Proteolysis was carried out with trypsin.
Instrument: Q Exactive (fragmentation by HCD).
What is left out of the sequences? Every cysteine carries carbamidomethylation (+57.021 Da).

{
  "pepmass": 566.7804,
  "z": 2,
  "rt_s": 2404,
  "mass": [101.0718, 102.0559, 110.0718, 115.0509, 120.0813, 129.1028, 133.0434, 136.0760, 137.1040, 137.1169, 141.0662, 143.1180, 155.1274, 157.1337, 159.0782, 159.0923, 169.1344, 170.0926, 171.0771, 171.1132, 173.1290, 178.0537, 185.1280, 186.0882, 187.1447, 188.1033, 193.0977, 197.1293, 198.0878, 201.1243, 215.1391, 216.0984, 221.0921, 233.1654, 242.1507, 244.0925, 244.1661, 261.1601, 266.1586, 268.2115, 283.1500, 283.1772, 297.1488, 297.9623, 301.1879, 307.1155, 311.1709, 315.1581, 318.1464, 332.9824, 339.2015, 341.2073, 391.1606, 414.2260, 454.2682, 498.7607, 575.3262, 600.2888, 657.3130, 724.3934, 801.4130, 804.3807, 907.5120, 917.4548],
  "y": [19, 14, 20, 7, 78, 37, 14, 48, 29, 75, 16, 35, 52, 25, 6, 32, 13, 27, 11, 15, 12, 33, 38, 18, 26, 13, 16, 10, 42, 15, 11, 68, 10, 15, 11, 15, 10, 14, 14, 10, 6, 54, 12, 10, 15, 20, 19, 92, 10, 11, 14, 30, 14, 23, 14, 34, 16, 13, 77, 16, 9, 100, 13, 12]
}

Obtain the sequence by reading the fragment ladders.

Precursor m/z = 566.7804, charge = 2+, neutral mass = 1131.546 Da.

From the C-terminus, the y series, with water plus one proton (19.018) as its origin:
y1 155.1274: +136.1096 = K(+8.01)
y2 315.1581: +160.0307 = C(+57.02)
y3 414.2260: +99.0679 = V
y ion 600.2888: +186.0628 = possibly W, or A + D, or E + G
y ion 657.3130: +57.0242 = G
y ion 804.3807: +147.0677 = F
From the final y ion to the whole peptide (MH+): 328.17 = a gap, left open

b series read N-terminus first; origin at a proton (1.007):
b ion 115.0509: +114.0436 = perhaps N, or G + G
b ion 216.0984: +101.0475 = T

The complement of y 804.3807 lies 113.08 from b 216.0984: L/I

Partial sequence: {114.0436}TLFG{186.0628}VCK(+8.01). L is written for L/I.

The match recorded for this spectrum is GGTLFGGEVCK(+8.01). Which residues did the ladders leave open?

The gap of 114.0436 is GG, calculated 114.043.
The gap of 186.0628 is GE, calculated 186.064.
Its calculated mass is 1131.547 Da, and the precursor gives 1131.546.

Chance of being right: 0.99
Marked peaks:
- y1, 155.1274
- y2, 315.1581
- y3, 414.2260
- y5, 600.2888
- y6, 657.3130
- y7, 804.3807
- b2, 115.0509
- b3, 216.0984
- y1-H2O, 137.1169
- y2-H2O, 297.1488
- b3-H2O, 198.0878
- b4-H2O, 311.1709
- a3, 188.1033
- int. GGE, 244.0925
- int. FGGE, 391.1606
- imm E, 102.0559
- imm F, 120.0813
- imm C(cam), 133.0434